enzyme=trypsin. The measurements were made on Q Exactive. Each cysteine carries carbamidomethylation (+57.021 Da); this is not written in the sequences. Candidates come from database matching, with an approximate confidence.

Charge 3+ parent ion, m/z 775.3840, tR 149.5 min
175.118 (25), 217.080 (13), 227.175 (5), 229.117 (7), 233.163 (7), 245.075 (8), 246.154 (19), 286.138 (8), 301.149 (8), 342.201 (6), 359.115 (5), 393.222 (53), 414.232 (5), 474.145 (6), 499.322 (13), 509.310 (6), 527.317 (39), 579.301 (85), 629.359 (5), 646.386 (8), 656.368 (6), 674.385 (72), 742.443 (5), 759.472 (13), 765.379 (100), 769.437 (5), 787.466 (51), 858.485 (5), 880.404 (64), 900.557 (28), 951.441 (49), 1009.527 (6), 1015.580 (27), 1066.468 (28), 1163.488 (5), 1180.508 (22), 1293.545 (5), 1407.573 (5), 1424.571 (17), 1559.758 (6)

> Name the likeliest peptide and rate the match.
KGDLLFLLDENDADWWFAR, 99%

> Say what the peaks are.
175.118,y1
217.080,internal DE-CO
227.175,internal LL
229.117,internal DL
245.075,internal DE
246.154,y2
286.138,internal GDL
301.149,b3
342.201,internal DLL
359.115,internal DEN
393.222,y3
414.232,b4
474.145,internal DEND
499.322,a5
509.310,b5-H2O
527.317,b5
579.301,y4
646.386,a6
656.368,b6-H2O
674.385,b6
759.472,a7
765.379,y5
787.466,b7
880.404,y6
900.557,b8
951.441,y7
1015.580,b9
1066.468,y8
1163.488,y9-NH3
1180.508,y9
1424.571,y11
1559.758,b14